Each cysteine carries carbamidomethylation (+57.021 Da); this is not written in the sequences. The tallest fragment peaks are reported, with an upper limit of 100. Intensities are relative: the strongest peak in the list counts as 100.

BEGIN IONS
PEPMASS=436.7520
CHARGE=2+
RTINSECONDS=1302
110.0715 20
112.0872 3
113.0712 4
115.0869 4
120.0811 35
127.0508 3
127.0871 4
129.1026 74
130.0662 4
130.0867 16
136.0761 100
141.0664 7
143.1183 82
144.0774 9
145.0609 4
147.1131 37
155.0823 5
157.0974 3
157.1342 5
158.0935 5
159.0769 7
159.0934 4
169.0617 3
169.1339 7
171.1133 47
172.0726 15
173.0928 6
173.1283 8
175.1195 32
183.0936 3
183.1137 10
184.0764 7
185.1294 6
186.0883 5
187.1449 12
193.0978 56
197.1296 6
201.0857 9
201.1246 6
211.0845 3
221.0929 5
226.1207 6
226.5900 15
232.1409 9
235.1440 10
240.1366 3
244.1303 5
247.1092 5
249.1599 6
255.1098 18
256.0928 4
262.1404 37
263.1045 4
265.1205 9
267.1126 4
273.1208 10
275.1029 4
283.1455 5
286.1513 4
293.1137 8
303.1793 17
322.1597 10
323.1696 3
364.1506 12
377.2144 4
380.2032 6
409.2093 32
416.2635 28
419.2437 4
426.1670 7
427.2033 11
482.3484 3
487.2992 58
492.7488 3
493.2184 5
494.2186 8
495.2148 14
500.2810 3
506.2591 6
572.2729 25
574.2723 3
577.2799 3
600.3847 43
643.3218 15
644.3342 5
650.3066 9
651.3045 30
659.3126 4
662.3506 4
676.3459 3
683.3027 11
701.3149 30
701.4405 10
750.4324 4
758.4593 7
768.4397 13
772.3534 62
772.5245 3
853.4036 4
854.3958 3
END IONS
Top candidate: NGTLALAGR - 99%
Formula: C36H65N13O12 | Calculated mass: 871.4876 Da | Share of listed intensity explained: 20% | Bonds covered: 8 of 8 | Protein: Photosystem II CP43 reaction center protein (psbC, P56778) | Species: Arabidopsis thaliana | Termini: one end was not made by the enzyme
Peak labels: 175.1195 = y1, 232.1409 = y2, 303.1793 = y3, 416.2635 = y4, 487.2992 = y5, 600.3847 = y6, 701.4405 = y7, 758.4593 = y8, 172.0726 = b2, 273.1208 = b3, 158.0935 = y1-NH3, 286.1513 = y3-NH3, 255.1098 = b3-H2O, 256.0928 = b3-NH3, 144.0774 = a2, 112.0872 = imm(R-NH3)

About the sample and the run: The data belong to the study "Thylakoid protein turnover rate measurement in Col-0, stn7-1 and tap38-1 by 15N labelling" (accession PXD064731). The sample was prepared from Arabidopsis thaliana. Sample conditions: strain: Col-0; genotype: wild type; treatment: 15N metabolic labelling. For digestion, trypsin was used. Setup: Orbitrap Exploris 240, HCD.